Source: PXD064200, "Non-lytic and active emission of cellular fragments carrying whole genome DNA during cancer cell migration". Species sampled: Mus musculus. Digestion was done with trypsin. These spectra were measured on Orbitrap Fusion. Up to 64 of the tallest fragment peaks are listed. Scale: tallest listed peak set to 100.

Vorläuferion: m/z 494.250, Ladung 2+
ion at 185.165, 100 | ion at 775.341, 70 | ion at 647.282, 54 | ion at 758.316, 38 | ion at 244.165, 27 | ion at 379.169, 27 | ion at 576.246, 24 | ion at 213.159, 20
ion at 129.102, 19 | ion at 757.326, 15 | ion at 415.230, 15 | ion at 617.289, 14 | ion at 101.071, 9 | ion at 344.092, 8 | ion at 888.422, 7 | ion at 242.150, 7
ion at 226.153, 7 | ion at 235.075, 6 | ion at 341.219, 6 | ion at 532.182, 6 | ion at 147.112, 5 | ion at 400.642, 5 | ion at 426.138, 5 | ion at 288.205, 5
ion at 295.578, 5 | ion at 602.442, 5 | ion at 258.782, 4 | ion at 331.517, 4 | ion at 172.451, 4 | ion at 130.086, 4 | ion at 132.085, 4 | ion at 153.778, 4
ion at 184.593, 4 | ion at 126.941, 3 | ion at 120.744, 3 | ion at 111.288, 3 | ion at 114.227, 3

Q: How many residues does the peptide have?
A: Its length is 9 residues.

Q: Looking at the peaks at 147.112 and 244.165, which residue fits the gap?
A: The peaks are 97.053 apart, matching proline (P) with residue mass 97.053.

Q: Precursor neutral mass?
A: Computed: 986.485 Da. Method: (m/z − 1.00728) × 2.

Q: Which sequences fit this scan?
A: VIQAC[Carboxymethyl]GNPK, probability 99%

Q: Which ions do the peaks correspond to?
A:
ion	m/z
imm(Q)	101.071
y1-H2O+	129.102
y1-NH3+	130.086
y1+	147.112
a2+	185.165
b2+	213.159
y2-H2O+	226.153
IQ internal	242.150
y2+	244.165
b3+	341.219
y4+	415.230
y5+	576.246
y6+	647.282
y7-NH3+	758.316
y7+	775.341
y8+	888.422

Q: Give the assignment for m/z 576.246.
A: That peak, m/z 576.246, is y5+: the last 5 residues (CGNPK), charge 1+.